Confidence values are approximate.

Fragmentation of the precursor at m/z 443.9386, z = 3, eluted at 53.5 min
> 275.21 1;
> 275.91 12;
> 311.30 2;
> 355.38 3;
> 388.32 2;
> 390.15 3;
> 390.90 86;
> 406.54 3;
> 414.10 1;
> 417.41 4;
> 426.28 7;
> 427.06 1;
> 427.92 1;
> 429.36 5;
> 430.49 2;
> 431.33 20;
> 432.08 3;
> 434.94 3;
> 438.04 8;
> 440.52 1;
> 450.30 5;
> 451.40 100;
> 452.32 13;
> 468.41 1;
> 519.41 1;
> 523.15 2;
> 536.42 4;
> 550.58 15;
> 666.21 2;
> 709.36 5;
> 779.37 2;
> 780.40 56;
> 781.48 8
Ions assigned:
451.40 → y(1)
390.90 → b(5)(2+)
780.40 → b(5)
550.58 → y(2)
275.91 → y(2)(2+)
781.48 → b(5) iso1
438.04 → precursor-18(3+)
709.36 → b(4)
355.38 → b(4)(2+)
523.15 → b(2)
311.30 → y(3)(2+)
Ranking:
* [TMTpro]-FAADAVK[TMTpro]	confident, 99%
Molecular formula: C49[13C]14H102N10[15N]4O16
Mass error: -0.7 ppm
Matched intensity: 77%
Cleavages seen: 4 of 6
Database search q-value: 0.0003
Protein match: Transaldolase (TALDO1, P37837)
Precursor neutral mass: 1328.794 Da
Stretches of unproven order: F1-A2, A3-D4

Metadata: Source organism: Homo sapiens. The study maps ERK-dependent protein and phosphosite changes in KRAS mutant pancreatic cancer cell lines treated with the selective ERK1/2 inhibitor SCH772984 or DMSO for 1 and 24 h. Each cell line forms one TMTpro 16-plex set (quadruplicates per condition and time), fractionated by high-pH reversed phase and analysed for global proteome and Fe-NTA/TiO2-enriched phosphoproteome. Experimental condition: material: cultured cells; health: pancreatic ductal adenocarcinoma (KRAS mutant); extract: total peptides (global proteome); multiplexed conditions: SCH772984 1 uM vs vehicle (DMSO), 1 h and 24 h; fraction: 8. Proteins were subjected to digestion with trypsin. The fragmentation method was CID, and the measurements were made on Orbitrap Fusion Lumos. Fragment masses are of low resolution, good to about 0.5 m/z.